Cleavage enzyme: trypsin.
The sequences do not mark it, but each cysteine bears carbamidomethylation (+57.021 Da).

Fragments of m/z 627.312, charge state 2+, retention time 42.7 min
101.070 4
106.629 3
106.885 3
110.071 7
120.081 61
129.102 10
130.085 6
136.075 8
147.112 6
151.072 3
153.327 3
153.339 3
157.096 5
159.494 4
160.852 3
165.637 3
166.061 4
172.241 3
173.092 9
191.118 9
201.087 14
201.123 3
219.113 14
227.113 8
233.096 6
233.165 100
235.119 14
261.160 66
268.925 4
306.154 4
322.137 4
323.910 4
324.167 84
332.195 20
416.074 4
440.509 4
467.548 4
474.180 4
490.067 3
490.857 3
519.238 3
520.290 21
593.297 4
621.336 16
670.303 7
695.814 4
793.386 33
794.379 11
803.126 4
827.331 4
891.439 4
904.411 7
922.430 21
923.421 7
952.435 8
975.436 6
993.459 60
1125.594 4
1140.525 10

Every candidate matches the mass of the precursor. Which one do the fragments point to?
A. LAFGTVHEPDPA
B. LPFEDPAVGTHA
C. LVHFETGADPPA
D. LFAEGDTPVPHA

Choice D, LFAEGDTPVPHA.

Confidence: 99%
Annotation:
a2 233.165
y3 324.167
b2 261.160
Imm-F 120.081
y10 993.459
y8 793.386
y9 922.430
y5 520.290
b3 332.195
y6 621.336
int(FA) 219.113
int(AE) 201.087
int(PH) 235.119
y11 1140.525
int(AE-CO) 173.092
int(FA-CO) 191.118
y2 227.113
Imm-H 110.071
y9-H2O 904.411
y10-H2O 975.436
y3-H2O 306.154